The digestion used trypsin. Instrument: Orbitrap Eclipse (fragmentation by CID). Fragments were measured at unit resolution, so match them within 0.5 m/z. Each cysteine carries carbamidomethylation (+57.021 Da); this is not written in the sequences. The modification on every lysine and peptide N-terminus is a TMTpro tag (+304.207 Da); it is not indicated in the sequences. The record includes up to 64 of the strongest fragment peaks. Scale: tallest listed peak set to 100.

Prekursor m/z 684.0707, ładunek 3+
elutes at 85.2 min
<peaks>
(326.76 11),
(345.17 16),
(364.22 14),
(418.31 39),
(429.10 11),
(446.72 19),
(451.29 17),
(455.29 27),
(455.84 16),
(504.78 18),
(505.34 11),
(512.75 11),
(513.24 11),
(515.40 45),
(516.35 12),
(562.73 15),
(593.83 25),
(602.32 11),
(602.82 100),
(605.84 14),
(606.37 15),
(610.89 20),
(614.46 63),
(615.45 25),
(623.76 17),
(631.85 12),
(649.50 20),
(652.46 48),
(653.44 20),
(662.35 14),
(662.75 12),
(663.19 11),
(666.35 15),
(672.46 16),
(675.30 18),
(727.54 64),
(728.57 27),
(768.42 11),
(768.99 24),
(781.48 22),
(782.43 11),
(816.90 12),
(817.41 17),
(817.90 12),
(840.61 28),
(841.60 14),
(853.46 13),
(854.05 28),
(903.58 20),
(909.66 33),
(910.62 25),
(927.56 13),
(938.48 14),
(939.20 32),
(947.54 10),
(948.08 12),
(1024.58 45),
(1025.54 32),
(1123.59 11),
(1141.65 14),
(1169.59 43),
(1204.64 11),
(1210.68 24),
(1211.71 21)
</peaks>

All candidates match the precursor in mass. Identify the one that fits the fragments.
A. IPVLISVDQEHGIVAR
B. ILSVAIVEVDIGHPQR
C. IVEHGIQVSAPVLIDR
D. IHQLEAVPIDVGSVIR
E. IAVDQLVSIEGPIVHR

Option A, IPVLISVDQEHGIVAR. Count the b and y ions that match: 24 for A, 5 for B, 9 for C, 4 for D and 5 for E.

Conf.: 99%
Ions assigned:
y3: 345.17
y6: 652.46
y6++: 326.76
y7: 781.48
y8++: 455.29
y9: 1024.58
y10: 1123.59
y11: 1210.68
y11++: 605.84
y12++: 662.35
b1: 418.31
b3: 614.46
b4: 727.54
b5: 840.61
b13++: 853.46
y9++ or y14+++: 512.75
y5 or b2: 515.40
y14++ or b11++: 768.42
y8 or b6-H2O: 909.66
b3 iso1: 615.45
y6 iso1: 653.44
b4 iso1: 728.57
y7 iso1: 782.43
b5 iso1: 841.60
y9 iso1: 1025.54
y11 iso1: 1211.71